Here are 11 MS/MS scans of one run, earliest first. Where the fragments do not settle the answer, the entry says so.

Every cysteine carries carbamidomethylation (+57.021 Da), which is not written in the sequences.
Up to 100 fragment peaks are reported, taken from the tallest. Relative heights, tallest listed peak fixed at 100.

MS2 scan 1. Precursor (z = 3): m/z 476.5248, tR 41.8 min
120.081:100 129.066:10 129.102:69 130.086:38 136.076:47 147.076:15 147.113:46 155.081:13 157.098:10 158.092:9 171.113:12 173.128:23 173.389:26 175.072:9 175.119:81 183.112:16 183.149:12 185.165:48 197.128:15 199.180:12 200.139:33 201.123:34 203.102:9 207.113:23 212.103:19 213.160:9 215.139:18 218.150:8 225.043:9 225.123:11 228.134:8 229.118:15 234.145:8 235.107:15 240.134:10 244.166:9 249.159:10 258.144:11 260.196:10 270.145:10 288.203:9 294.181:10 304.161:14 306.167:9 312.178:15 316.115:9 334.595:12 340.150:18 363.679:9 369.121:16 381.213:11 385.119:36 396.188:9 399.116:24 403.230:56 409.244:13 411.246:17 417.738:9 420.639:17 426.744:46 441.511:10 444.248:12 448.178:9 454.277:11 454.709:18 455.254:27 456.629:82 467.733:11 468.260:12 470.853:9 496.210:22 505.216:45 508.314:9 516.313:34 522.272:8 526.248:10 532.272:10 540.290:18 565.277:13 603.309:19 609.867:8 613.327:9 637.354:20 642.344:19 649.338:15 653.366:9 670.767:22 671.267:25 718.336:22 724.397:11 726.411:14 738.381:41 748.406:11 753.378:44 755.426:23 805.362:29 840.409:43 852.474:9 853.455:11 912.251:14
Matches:
- SSEDPNEDIVER with a calcium ion in place of two protons (+37.947 Da); the site is not settled	90%
Labelled peaks:
ion	m/z
a_2	147.08
y_1-NH3	158.09
b_2	175.07
y_1	175.12
y_2	304.16
y_3	403.23
y_7-NH3(2+)	448.18
p-NH3(3+)	470.85
y_8-H2O(2+)	496.21
y_8(2+)	505.22
y_4	516.31
y_5-H2O	613.33
y_11(2+)	670.77
y_11(2+) isotope	671.27
b_8	912.25

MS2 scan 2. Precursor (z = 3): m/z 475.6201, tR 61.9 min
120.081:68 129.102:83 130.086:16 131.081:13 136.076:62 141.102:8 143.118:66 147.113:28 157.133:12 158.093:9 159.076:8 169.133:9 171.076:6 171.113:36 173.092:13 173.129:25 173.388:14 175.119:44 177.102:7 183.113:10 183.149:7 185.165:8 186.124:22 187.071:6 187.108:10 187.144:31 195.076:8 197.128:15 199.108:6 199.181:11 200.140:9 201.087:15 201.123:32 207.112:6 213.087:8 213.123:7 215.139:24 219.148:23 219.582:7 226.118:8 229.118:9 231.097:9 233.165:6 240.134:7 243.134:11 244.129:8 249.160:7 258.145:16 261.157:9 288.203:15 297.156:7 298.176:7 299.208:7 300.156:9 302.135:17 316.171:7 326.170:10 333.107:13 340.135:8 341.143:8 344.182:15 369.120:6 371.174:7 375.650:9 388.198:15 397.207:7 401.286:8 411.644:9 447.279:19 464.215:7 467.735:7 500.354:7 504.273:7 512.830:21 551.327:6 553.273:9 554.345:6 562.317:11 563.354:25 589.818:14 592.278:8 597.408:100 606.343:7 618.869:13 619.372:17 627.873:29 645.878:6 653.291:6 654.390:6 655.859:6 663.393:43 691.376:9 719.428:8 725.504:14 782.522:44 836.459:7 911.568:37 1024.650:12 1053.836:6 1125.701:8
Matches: unidentified

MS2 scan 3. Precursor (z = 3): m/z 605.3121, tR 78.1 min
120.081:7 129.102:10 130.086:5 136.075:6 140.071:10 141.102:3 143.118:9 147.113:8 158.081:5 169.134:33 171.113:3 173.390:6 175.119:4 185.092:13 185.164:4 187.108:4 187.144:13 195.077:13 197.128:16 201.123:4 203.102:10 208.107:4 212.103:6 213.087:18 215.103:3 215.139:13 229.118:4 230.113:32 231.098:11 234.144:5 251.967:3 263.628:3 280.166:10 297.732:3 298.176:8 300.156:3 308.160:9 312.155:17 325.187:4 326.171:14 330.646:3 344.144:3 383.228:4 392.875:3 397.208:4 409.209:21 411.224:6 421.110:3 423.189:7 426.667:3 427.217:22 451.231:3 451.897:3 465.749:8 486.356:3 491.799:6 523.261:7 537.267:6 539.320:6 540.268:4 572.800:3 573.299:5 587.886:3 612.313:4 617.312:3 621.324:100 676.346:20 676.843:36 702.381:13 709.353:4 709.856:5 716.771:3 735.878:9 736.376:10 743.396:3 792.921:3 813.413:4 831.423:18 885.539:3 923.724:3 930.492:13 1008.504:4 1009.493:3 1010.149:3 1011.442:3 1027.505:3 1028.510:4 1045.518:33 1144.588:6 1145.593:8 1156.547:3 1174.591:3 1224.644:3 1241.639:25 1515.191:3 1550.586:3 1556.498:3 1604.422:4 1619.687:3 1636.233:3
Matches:
- ETITQPVDVEYK[Methyl]YSK	85%
Modified residues: methylation on K12
Calculated monoisotopic mass: 1812.9145 Da
Labelled peaks:
ion	m/z
y_1-H2O	129.10
y_1-NH3	130.09
Imm-Y	136.08
y_1	147.11
internal PV-CO	169.13
internal VD-CO	187.11
internal TI-CO	187.14
internal PV	197.13
internal VE-CO	201.12
a_2	203.10
internal TQ-H2O	212.10
b_2-H2O	213.09
internal VD	215.10
internal TI	215.14
internal VE	229.12
internal TQ	230.11
b_2	231.10
y_2	234.14
internal PVD	312.16
internal QPV	325.19
b_3-H2O	326.17
internal DVE	344.14
y_3	397.21
internal PVDV	411.22
b_4-H2O	427.22
y_7(2+)	465.75
y_8(2+)	523.26
y_4	539.32
internal PVDVE	540.27
y_9(2+)	572.80
y_10-H2O(2+)	612.31
y_10(2+)	621.32
y_11-H2O(2+)	676.35
y_11-NH3(2+)	676.84
y_5	702.38
y_12(2+)	735.88
y_12(2+) isotope	736.38
y_6-H2O	813.41
y_6	831.42
y_7	930.49
y_8-H2O	1027.51
y_8-H2O isotope	1028.51
y_8	1045.52
y_9	1144.59
y_9 isotope	1145.59
y_10	1241.64

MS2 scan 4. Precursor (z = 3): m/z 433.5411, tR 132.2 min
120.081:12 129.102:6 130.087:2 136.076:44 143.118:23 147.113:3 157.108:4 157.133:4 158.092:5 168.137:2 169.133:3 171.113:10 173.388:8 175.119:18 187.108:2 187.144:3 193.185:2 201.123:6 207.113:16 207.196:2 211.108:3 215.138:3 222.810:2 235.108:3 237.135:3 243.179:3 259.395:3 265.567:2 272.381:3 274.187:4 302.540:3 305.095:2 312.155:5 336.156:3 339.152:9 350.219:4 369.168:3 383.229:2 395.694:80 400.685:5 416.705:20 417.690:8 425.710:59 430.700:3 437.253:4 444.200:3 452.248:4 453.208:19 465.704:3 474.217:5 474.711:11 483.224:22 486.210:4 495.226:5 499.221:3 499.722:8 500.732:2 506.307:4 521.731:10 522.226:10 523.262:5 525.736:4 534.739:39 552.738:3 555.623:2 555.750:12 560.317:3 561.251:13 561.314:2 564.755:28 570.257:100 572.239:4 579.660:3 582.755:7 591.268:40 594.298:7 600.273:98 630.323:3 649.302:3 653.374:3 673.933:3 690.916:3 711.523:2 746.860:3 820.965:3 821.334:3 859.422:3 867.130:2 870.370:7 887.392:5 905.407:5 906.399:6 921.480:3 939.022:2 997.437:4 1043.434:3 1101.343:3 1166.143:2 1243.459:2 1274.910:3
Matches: no peptide assigned

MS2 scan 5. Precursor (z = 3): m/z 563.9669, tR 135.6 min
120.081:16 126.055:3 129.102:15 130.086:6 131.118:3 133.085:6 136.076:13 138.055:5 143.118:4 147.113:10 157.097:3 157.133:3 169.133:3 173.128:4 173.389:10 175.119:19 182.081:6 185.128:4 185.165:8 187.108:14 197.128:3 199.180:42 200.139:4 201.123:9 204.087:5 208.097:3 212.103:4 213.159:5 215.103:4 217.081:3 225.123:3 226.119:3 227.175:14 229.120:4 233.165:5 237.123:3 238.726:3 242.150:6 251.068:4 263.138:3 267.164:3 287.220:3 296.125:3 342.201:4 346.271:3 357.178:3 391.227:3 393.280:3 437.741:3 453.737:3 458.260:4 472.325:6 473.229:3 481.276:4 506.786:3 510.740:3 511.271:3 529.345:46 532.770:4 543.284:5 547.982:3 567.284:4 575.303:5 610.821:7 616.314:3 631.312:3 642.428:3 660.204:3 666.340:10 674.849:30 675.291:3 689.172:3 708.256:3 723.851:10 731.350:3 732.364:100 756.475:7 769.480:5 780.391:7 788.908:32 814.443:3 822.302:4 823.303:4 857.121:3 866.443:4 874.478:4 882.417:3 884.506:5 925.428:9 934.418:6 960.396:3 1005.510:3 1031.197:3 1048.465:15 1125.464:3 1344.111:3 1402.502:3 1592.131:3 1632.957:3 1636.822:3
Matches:
- LLDQAQAGDNIGALLR and a sodium ion in place of a proton (+21.982 Da), position not fixed by the fragments	90%
Labelled peaks:
ion	m/z
internal AL-CO	157.13
y_1	175.12
internal AL	185.13
a_2	199.18
internal LD-CO	201.12
b_2	227.18
internal LD	229.12
internal IGA	242.15
b_3	342.20
internal LDQ	357.18
y_4	472.33
y_10(2+)	511.27
y_5	529.35
y_11(2+)	575.30
y_12(2+)	610.82
y_6	642.43
y_13-NH3(2+)	666.34
y_13(2+)	674.85
y_14-NH3(2+)	723.85
y_14(2+)	732.36
y_7	756.48
b_8-NH3	780.39
y_15(2+)	788.91
b_9	934.42
b_10	1048.47

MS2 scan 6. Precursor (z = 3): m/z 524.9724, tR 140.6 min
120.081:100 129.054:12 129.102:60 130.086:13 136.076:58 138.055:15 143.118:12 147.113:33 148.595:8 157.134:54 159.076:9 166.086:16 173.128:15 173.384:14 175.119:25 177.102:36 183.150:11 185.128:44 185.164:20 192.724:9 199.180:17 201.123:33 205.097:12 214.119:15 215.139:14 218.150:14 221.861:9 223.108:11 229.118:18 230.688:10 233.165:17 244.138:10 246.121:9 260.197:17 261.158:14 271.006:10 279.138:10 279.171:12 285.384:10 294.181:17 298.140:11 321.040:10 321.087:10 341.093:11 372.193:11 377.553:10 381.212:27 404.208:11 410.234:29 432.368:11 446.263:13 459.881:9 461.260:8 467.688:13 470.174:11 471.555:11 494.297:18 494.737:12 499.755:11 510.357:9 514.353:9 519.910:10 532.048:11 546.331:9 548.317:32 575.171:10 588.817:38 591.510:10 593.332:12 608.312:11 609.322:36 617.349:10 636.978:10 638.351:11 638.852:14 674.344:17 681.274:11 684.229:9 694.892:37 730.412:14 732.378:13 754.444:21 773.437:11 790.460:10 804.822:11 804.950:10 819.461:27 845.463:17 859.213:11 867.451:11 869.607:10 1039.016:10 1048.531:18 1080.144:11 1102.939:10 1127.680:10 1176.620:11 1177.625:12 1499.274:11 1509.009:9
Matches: no reliable match

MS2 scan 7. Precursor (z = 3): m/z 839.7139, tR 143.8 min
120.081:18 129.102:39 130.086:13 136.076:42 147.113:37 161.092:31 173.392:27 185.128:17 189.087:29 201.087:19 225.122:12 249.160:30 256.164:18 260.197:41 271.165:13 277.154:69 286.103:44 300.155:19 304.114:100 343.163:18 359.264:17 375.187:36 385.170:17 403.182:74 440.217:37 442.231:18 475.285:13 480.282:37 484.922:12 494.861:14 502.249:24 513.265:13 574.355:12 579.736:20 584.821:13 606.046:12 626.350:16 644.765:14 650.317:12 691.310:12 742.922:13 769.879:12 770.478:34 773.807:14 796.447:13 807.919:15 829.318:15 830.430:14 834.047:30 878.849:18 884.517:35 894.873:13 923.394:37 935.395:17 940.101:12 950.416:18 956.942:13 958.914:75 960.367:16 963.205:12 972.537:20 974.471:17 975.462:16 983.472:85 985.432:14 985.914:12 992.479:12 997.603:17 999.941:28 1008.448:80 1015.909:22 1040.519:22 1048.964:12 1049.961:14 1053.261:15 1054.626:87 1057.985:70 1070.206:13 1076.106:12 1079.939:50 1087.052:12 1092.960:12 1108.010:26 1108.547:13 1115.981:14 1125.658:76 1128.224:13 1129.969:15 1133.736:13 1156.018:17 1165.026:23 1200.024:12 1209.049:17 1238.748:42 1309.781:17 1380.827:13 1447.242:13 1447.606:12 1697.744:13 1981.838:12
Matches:
- TSDVVVAGEFDQGSDEENIQVLK with a calcium ion in place of two protons (+37.947 Da); the site is not settled	90%
Labelled peaks:
ion	m/z
Imm-F	120.08
y_1-H2O	129.10
y_1-NH3	130.09
y_1	147.11
a_2	161.09
b_2	189.09
y_2	260.20
b_3-H2O	286.10
b_3	304.11
y_3	359.26
a_4	375.19
b_4-H2O	385.17
b_4	403.18
b_5	502.25
y_16(2+)	923.39
y_17(2+)	958.91
y_8	972.54
y_18-NH3(2+)	999.94
y_18(2+)	1008.45
y_19(2+)	1057.99
y_21-H2O(2+)	1156.02
y_21(2+)	1165.03
y_22-NH3(2+)	1200.02

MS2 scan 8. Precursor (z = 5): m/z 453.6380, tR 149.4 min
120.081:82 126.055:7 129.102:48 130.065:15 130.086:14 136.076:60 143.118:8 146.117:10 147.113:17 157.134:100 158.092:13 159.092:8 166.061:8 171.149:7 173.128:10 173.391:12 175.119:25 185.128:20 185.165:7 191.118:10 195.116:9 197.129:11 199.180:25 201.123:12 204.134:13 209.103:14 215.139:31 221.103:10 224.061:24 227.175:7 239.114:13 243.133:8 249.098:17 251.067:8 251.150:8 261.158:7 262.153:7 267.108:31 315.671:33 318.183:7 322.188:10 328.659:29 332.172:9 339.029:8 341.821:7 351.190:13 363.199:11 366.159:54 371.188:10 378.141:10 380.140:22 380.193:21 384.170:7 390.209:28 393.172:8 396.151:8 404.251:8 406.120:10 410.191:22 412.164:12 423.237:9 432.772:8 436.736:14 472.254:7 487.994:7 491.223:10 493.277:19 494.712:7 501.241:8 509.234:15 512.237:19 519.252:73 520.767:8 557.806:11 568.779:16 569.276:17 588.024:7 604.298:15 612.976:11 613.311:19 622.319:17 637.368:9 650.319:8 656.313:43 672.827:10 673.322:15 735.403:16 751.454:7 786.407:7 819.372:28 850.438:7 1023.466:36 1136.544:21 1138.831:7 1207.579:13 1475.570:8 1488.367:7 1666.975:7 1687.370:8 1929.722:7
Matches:
- AIIEHEILHALGFYHEQSR isolated at M+1	99%
Modified residues: none
Calculated monoisotopic mass: 2262.1546 Da
Labelled peaks:
ion	m/z
Imm-F	120.08
Imm-Y	136.08
a_2	157.13
y_1-NH3	158.09
y_1	175.12
b_2	185.13
internal II-CO	199.18
internal HA	209.10
internal IE-CO	215.14
internal II	227.18
internal EH-CO	239.11
internal IE	243.13
internal EH-H2O	249.10
internal LH	251.15
y_2	262.15
internal EH	267.11
internal LGF	318.18
internal LHA	322.19
y_5(2+)	328.66
internal EHE-H2O	378.14
internal IEH	380.19
y_3	390.21
internal EHE	396.15
y_6(2+)	410.19
internal IIEH	493.28
y_4-H2O	501.24
internal IEHE	509.23
y_8(2+)	512.24
y_4	519.25
y_9(2+)	568.78
y_9(2+) isotope	569.28
y_10(2+)	604.30
y_15(3+)	612.98
y_15(3+) isotope	613.31
y_5	656.31
y_11(2+)	672.83
y_11(2+) isotope	673.32
y_6	819.37
y_14(2+)	850.44
y_8	1023.47
y_9	1136.54
y_10	1207.58

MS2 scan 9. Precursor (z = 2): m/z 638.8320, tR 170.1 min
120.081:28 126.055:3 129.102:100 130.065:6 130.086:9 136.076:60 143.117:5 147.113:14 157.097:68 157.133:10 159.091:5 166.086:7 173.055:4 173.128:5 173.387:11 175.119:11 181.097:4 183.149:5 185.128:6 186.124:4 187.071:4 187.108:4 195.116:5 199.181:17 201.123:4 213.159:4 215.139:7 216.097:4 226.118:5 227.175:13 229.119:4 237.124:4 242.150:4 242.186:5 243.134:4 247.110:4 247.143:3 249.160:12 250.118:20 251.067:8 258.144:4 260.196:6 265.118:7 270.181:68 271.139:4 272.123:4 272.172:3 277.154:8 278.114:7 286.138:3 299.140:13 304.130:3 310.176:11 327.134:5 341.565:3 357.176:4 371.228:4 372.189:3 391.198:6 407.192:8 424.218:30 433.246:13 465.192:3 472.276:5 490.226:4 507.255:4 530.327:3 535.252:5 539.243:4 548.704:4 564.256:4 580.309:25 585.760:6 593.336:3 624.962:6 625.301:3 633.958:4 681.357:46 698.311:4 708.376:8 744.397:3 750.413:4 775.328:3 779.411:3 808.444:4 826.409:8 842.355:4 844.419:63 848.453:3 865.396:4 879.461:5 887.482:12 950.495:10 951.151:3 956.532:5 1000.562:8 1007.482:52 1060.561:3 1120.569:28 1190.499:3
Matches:
- [Carbamyl]-ILYYTGVNYK	90%
Modified residues: carbamylation on the N-terminus
Calculated monoisotopic mass: 1275.6499 Da
Labelled peaks:
ion	m/z
a_1	129.10
y_1-NH3	130.09
Imm-Y	136.08
y_1	147.11
b_1	157.10
internal YT-CO	237.12
a_2	242.19
internal YT-H2O	247.11
internal LY-CO	249.16
internal NY-CO	250.12
internal TGV	258.14
internal YT	265.12
b_2	270.18
internal GVN	271.14
internal LY	277.15
internal NY	278.11
internal YY-CO	299.14
y_2	310.18
internal YY	327.13
internal TGVN	372.19
y_3-NH3	407.19
y_3	424.22
b_3	433.25
y_5	580.31
y_6	681.36
y_7-H2O	826.41
y_7	844.42
y_8	1007.48
y_9	1120.57

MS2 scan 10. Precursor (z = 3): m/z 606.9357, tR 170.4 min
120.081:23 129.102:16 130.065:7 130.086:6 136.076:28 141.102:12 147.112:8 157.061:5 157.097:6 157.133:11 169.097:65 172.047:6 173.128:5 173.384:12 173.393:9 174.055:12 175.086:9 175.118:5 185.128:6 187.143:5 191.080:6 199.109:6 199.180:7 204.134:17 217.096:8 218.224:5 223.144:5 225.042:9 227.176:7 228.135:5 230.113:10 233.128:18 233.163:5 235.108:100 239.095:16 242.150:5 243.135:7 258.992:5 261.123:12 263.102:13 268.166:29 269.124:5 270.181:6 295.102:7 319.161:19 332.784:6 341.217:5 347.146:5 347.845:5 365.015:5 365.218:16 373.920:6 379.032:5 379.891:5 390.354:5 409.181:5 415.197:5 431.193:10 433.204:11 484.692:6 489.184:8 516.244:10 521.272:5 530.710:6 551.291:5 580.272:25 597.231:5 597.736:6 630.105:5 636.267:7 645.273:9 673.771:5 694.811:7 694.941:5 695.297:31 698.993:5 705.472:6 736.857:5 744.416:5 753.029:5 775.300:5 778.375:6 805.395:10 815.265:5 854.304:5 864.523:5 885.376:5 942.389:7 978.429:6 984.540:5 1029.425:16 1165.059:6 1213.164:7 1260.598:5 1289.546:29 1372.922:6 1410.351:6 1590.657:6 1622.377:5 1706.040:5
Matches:
- DFPAVPYSGW[Trp->Kynurenin]DFNDGK	90%
Modified residues: oxidation to kynurenine on W10
Calculated monoisotopic mass: 1817.7897 Da
Labelled peaks:
ion	m/z
Imm-F	120.08
y_1-H2O	129.10
y_1-NH3	130.09
Imm-Y	136.08
y_1	147.11
y_2	204.13
a_2	235.11
b_2	263.10
internal PAV	268.17
y_3	319.16
internal PAVP	365.22
y_4-H2O	415.20
b_4	431.19
y_4	433.20
y_5	580.27
y_11-H2O(2+)	636.27
y_11(2+)	645.27
y_12(2+)	694.81
y_6	695.30
y_7	885.38
y_8	942.39
y_9	1029.43
y_11	1289.55

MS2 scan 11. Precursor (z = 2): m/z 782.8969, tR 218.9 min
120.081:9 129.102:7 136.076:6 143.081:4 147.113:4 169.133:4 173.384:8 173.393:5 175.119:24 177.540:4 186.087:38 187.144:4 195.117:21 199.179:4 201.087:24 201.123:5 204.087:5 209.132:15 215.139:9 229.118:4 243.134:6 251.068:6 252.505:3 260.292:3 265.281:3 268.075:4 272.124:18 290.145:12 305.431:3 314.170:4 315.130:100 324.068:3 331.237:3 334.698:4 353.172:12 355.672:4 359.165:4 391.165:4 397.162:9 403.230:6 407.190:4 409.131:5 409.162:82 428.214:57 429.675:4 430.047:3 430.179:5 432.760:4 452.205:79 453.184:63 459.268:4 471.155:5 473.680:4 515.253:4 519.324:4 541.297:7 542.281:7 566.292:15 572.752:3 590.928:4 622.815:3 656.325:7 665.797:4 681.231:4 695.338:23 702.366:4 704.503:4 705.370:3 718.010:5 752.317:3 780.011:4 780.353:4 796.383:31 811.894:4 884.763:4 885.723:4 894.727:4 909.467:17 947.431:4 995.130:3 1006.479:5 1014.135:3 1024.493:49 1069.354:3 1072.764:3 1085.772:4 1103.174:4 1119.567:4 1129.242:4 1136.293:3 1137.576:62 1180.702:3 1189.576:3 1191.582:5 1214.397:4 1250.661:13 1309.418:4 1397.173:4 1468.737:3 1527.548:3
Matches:
- [Carbamyl]-AAEILDLTEYLDR	90%
Modified residues: carbamylation on the N-terminus
Calculated monoisotopic mass: 1563.7781 Da
Labelled peaks:
ion	m/z
Imm-Y	136.08
y_1	175.12
b_2	186.09
internal LT-CO	187.14
internal AE	201.09
internal LD-CO	201.12
internal LT	215.14
internal LD	229.12
internal EI	243.13
y_2	290.15
internal AEI	314.17
b_3	315.13
y_3	403.23
b_4	428.21
b_5	541.30
y_4	566.29
b_6	656.33
y_5	695.34
y_6	796.38
y_7	909.47
y_8-H2O	1006.48
y_8	1024.49
y_9-H2O	1119.57
y_9	1137.58
y_10	1250.66

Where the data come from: Sample conditions: organism: human gut microbiota; material: fecal microbes (stool). The enzyme used for digestion was trypsin. Acquisition details: instrument Orbitrap Fusion, fragmentation HCD.